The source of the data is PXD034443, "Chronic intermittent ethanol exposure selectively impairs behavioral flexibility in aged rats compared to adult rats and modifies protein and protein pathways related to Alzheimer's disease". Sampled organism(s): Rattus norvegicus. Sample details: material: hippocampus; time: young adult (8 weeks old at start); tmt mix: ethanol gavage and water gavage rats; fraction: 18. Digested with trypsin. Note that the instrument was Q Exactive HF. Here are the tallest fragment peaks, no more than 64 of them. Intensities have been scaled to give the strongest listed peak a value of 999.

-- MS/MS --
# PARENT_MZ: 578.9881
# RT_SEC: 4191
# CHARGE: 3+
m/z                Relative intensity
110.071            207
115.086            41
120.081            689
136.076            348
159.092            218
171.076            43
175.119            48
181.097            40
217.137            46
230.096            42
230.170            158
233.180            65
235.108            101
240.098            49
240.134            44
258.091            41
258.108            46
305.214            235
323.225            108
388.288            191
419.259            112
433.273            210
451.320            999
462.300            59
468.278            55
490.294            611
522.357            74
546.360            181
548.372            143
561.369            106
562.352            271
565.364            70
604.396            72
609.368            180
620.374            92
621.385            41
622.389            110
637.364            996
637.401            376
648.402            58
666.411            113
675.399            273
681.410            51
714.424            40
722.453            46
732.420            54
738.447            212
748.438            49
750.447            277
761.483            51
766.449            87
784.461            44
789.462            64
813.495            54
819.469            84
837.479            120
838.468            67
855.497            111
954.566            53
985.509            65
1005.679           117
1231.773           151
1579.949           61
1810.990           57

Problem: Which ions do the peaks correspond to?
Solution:
* 451.320 = y1
* 637.401 = y2
* 738.447 = y3
* 985.509 = y5
* 419.259 = b1
* 490.294 = b2
* 637.364 = b3
* 750.447 = b4
* 837.479 = b5
* 620.374 = y2-NH3
* 819.469 = b5-H2O
* 462.300 = a2
* 609.368 = a3
* 722.453 = a4
* 120.081 = immonium F
* 159.092 = immonium W
* 305.214 = cleaved tag

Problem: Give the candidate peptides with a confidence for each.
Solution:
  [+304.2071]-NAFISC[+57.0215]TWK[+304.2071], 0.99